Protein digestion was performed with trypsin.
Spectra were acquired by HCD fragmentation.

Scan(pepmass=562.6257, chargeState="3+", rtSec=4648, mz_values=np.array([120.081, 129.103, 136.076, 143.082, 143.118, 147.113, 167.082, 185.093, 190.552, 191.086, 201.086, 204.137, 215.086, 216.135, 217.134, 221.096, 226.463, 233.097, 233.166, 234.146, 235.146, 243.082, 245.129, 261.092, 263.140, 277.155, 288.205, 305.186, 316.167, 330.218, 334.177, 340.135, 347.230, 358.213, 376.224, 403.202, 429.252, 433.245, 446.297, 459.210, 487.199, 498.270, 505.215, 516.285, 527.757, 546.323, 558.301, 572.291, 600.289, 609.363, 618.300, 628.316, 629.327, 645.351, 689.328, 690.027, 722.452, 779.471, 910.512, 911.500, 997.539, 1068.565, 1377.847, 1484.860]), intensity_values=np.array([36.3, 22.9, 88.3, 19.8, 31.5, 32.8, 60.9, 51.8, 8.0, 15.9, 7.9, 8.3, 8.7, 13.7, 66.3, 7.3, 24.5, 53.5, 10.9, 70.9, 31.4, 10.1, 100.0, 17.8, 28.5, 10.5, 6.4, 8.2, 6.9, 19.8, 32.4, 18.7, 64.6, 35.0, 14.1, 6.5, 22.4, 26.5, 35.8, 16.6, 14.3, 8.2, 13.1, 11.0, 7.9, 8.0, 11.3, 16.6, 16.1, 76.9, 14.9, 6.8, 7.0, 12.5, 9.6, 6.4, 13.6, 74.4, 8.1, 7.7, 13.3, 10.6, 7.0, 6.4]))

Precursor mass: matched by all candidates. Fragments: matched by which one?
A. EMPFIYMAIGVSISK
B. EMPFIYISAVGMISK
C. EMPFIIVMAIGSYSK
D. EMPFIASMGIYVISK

Answer: D, EMPFIASMGIYVISK. Totals of matched b and y ions: 7 for A, 7 for B, 6 for C and 14 for D.

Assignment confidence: confident
What each peak is: 245.129 (int. PF), 136.076 (Y immonium), 609.363 (y5), 779.471 (y7), 234.146 (y2), 217.134 (int. PF-28), 347.230 (y3), 233.097 (a2), 120.081 (F immonium), 446.297 (y4), 358.213 (int. PFI), 147.113 (y1), 334.177 (int. GIY), 235.146 (int. YV-28), 263.140 (int. YV), 433.245 (int. GIYV), 129.103 (y1-18), 429.252 (int. PFIA), 340.135 (b3-18), 261.092 (b2), 600.289 (b5-18), 618.300 (b5), 487.199 (b4-18), 376.224 (int. IYV), 216.135 (y2-18), 722.452 (y6), 997.539 (y9), 505.215 (b4), 516.285 (int. PFIAS), 277.155 (int. IY), 243.082 (b2-18), 689.328 (b6), 305.186 (y5^2), 910.512 (y8), 403.202 (int. IASM)